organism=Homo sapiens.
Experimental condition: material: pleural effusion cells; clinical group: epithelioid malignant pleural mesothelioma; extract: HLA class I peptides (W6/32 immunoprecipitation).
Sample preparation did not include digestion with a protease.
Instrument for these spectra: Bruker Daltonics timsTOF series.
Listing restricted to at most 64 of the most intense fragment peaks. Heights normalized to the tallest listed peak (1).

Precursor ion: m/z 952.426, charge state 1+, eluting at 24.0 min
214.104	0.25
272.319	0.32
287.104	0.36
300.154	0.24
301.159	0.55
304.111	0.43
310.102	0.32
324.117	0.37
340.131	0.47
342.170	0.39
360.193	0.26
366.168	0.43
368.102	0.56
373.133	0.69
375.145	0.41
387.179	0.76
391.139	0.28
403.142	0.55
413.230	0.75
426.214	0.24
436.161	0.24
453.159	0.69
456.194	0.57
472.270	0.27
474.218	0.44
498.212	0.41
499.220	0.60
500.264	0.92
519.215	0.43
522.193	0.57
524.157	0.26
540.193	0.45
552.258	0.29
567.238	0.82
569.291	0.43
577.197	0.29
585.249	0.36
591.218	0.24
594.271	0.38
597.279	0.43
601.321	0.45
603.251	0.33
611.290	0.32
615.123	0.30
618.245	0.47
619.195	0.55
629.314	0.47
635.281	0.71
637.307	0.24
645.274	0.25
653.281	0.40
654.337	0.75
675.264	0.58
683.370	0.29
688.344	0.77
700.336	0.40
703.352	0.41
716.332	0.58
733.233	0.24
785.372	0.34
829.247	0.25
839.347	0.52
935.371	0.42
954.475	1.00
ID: GEILSESSM, secure
Mods: none
Formula: C38H65N9O17S
Matched intensity: 31%
Bond coverage: 5 of 8
Neutral mass: 951.419 Da
Explained peaks: 324.117 y3, 453.159 y4, 540.193 y5, 653.281 y6, 300.154 b3, 413.230 b4, 500.264 b5, 629.314 b6, 716.332 b7, 522.193 y5-H2O, 635.281 y6-H2O, 611.290 b6-H2O, 785.372 b8-H2O, 472.270 a5, 688.344 a7, 935.371 precursor-NH3, 304.111 internal SES, 391.139 internal SESS